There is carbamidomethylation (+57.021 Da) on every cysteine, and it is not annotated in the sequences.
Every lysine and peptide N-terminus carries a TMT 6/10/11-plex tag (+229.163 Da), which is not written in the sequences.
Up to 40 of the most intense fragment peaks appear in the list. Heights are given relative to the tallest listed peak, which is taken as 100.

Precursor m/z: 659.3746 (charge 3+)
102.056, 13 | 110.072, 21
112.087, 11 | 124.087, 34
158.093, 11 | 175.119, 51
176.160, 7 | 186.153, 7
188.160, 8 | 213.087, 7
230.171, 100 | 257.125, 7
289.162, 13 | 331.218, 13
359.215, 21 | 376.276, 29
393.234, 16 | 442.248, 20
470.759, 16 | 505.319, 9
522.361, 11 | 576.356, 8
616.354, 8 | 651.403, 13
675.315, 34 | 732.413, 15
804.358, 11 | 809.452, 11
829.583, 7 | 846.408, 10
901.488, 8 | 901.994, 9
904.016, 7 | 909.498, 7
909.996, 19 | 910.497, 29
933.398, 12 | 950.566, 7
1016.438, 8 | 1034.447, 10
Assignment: EGSGDEETLALLKR (0.99)
Molecular formula: C79[13C]8H148N20[15N]2O29; Monoisotopic mass: 1975.0992 Da; Error: +1.4 ppm; Backbone bonds with an ion: 7 of 13; Neutral mass: 1975.102 Da; Order not fixed by the main ion series: G2-D5, A10-K13
Fragment matches:
102.056 imm E
112.087 imm R-NH3
158.093 y1-NH3
175.119 y1
230.171 intact tag
331.218 a1
359.215 b1
522.361 y7++
651.403 y9++
675.315 b5
804.358 b6
809.452 y13++
829.583 y5
933.398 b7
1016.438 b8-H2O
1034.447 b8

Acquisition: This sample is of Mus musculus origin. Sample details: strain: C57BL/6 background; material: tibialis anterior muscle; health: mixed: healthy and Duchenne muscular dystrophy models; multiplexed genotypes: wild type, mdx, mdx52 (3 mice each); fraction: IEF fraction 43. Digestion: trypsin. MS2 spectra: HCD, acquired on Q Exactive.